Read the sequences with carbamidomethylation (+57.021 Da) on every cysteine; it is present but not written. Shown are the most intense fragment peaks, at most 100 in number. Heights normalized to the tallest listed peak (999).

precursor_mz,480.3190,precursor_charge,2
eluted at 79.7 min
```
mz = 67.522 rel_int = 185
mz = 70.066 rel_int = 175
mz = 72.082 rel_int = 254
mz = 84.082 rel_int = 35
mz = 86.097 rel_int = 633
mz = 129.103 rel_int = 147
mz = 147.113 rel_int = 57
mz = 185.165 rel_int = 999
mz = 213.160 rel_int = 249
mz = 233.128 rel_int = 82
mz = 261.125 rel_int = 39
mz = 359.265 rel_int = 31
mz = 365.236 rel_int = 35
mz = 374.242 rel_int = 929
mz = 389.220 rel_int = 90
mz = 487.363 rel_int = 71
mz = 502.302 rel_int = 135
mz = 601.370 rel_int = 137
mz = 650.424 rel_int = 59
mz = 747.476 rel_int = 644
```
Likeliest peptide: LVPYKIVK, 99%
Modifications: none
Elemental formula: C48H82N10O10
Precursor mass error: +2.0 ppm
Bonds covered: 5 of 7
Protein's organism: Pseudomonas putida
Neutral mass: 958.623 Da
Order not fixed by the main ion series: L1-V2, I6-V7
Peak identities: 70.066: immonium P | 72.082: immonium V | 84.082: immonium K-17 | 86.097: immonium L/I | 129.103: y1-18 | 147.113: y1 | 185.165: a2 | 213.160: b2 | 233.128: int(PY-28) | 261.125: int(PY) | 359.265: y3 | 374.242: y6^2+ | 389.220: int(PYK) | 487.363: y4 | 502.302: int(PYKI) | 601.370: b5 | 650.424: y5 | 747.476: y6

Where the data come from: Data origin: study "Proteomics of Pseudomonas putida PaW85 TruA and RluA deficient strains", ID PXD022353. Sample source (organism): Pseudomonas putida KT2440. Sample details: strain: PaW85 (KT2440 isogenic); material: whole cells; genotype: wild type; medium: M9 glucose + casamino acids; time: mid-log phase. Enzymatic digestion was performed using trypsin. The experiment used LTQ Orbitrap XL as its mass spectrometer.